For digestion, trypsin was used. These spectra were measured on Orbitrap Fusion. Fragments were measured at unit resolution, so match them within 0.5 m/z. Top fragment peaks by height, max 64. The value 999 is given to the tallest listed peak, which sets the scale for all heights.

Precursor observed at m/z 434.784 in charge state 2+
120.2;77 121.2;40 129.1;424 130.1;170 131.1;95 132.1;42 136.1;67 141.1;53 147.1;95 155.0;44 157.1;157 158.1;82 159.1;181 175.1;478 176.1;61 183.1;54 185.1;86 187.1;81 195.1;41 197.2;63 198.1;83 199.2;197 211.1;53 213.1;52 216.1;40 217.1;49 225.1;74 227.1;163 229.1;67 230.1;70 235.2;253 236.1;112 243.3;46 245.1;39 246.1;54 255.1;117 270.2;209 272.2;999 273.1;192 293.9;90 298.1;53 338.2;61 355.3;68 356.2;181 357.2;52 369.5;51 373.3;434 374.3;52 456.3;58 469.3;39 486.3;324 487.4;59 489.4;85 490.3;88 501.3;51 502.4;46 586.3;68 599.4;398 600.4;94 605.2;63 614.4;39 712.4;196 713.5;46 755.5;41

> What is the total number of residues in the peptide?
Its length is 8 residues.

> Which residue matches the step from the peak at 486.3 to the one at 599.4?
The spacing of 113.1 matches leucine or isoleucine (L/I), whose residue mass is 113.1.

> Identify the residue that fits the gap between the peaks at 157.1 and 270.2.
The gap is 113.1, which matches leucine or isoleucine (L/I), residue mass 113.1.

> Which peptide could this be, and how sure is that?
- GVILIPTR 99%

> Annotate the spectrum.
129.1 = a2, 157.1 = b2, 175.1 = y1, 270.2 = b3, 356.2 = y3-NH3, 357.2 = y3-NH3 M+1, 373.3 = y3, 374.3 = y3 M+1, 469.3 = y4-NH3, 486.3 = y4, 487.4 = y4 M+1, 599.4 = y5, 600.4 = y5 M+1, 712.4 = y6, 713.5 = y6 M+1

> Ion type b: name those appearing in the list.
b2 and b3.

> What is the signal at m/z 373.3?
m/z 373.3 is assigned as y3, that is, the last 3 residues (PTR), charge 1+.